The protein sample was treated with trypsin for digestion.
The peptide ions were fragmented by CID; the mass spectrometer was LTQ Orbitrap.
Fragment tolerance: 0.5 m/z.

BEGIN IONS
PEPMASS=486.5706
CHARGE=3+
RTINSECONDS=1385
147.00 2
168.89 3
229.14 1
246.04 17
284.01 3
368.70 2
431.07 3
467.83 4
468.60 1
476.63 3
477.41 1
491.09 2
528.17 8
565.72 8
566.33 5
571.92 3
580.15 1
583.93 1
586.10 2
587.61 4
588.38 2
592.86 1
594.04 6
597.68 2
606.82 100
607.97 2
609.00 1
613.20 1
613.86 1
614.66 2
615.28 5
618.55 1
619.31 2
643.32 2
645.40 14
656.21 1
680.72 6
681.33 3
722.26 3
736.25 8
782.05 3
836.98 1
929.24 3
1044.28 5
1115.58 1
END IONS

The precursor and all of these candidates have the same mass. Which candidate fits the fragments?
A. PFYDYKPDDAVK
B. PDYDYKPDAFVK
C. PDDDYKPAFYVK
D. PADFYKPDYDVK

D fits best. Matched b and y ion counts: 6 for A, 7 for B, 6 for C and 15 for D.

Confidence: 99%
What each peak is:
mz,ion
147.00,y1
168.89,b2
246.04,y2
284.01,b3
368.70,y6++
431.07,b4
467.83,b8++
587.61,y9++
594.04,b5
606.82,b10++
645.40,y10++
680.72,y11++
722.26,b6
736.25,y6